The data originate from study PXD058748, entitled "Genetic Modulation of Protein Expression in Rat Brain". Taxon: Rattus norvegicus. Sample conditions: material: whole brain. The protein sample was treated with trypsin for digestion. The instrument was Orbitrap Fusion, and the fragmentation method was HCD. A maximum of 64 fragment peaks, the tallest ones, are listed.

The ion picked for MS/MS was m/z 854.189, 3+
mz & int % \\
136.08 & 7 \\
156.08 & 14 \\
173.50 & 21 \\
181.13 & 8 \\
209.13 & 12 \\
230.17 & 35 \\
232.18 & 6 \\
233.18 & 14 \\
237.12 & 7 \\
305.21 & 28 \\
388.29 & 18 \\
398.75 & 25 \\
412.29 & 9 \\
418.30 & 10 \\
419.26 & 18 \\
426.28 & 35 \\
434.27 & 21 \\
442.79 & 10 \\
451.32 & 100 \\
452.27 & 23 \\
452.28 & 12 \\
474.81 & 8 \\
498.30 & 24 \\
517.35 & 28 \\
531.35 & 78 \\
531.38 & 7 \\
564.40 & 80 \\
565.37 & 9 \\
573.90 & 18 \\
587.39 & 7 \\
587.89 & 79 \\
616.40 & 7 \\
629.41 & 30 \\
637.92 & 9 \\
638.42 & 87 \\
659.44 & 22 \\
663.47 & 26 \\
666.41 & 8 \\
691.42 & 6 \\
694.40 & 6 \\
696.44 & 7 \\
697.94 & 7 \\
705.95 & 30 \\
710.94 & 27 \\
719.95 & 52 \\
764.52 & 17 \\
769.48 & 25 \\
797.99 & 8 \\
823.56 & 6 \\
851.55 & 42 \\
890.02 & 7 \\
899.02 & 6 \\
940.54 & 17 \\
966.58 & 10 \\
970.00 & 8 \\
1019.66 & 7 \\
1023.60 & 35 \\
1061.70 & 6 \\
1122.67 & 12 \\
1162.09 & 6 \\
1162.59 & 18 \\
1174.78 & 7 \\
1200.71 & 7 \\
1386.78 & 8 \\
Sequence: [+304.2071]-NK[+304.2071]PLITYVGDSTVLK[+304.2071] [99%]
PTMs: a TMTpro tag on the N-terminus, a TMTpro tag on K2 and a TMTpro tag on K15
Formula: C99[13C]21H201N21[15N]6O32
Monoisotopic mass: 2559.5458 Da
Backbone bonds with an ion: 13 of 14
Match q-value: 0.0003
Protein match: Embigin (Emb, O88775)
Residues the ladder does not order: D10-S11
Fragment assignments: y(1)+ = 451.32 | y(2)+ = 564.40 | y(3)+ = 663.47 | y(4)+ = 764.52 | y(6)+ = 966.58 | y(7)+ = 1023.60 | y(8)+ = 1122.67 | y(10)+ = 1386.78 | b(1)+ = 419.26 | b(2)+ = 851.55 | b(2)++ = 426.28 | b(3)++ = 474.81 | b(4)+ = 1061.70 | b(4)++ = 531.35 | b(5)+ = 1174.78 | b(5)++ = 587.89 | b(6)++ = 638.42 | b(7)++ = 719.95 | b(8)++ = 769.48 | b(9)++ = 797.99 | b(11)++ = 899.02 | b(6)-H2O++ = 629.41 | b(7)-H2O++ = 710.94 | b(11)-H2O++ = 890.02 | b(12)-H2O++ = 940.54 | a(2)+ = 823.56 | imm. Y = 136.08 | intact tag = 305.21